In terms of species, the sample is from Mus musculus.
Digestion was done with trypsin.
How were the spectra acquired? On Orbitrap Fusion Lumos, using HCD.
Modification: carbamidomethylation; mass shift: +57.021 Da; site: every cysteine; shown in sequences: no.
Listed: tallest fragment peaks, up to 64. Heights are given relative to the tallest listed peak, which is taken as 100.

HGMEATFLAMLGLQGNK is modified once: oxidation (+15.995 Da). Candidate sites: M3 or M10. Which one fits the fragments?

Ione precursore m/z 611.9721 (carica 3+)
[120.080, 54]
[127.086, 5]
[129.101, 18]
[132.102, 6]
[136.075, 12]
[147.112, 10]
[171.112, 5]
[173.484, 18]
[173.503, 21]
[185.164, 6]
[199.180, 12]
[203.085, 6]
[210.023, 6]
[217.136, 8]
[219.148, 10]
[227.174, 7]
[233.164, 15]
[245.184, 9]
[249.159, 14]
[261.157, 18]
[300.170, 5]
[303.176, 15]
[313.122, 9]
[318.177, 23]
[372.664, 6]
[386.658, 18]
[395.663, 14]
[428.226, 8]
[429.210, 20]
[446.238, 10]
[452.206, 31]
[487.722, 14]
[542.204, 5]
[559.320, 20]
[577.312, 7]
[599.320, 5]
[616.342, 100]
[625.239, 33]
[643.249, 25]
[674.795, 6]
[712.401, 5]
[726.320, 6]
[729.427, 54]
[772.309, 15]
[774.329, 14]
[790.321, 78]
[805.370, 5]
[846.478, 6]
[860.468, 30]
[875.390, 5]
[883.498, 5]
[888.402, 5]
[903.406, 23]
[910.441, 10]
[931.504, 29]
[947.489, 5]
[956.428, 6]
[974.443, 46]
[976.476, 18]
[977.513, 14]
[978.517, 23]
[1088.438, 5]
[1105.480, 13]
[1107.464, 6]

b8++ at 452.206, b7 at 790.321 and b9 at 974.443: consistent with M3, not with M10. The answer is M3, corresponding to HGM[Oxidation]EATFLAMLGLQGNK.

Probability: 0.99
Assignments: 120.080 = imm(F), 129.101 = y1-H2O, 147.112 = y1, 171.112 = internal LG, 203.085 = internal AM, 261.157 = y2, 313.122 = b6-H2O++, 318.177 = y3, 386.658 = b7-H2O++, 395.663 = b7++, 428.226 = y4-H2O, 429.210 = y4-NH3, 446.238 = y4, 452.206 = b8++, 487.722 = b9++, 542.204 = b5, 559.320 = y5, 599.320 = y6-NH3, 616.342 = y6, 625.239 = b6-H2O, 643.249 = b6, 712.401 = y7-NH3, 726.320 = b7-CH4SO, 729.427 = y7, 772.309 = b7-H2O, 790.321 = b7, 860.468 = y8, 903.406 = b8, 910.441 = b9-CH4SO, 931.504 = y9, 956.428 = b9-H2O, 974.443 = b9, 1105.480 = b10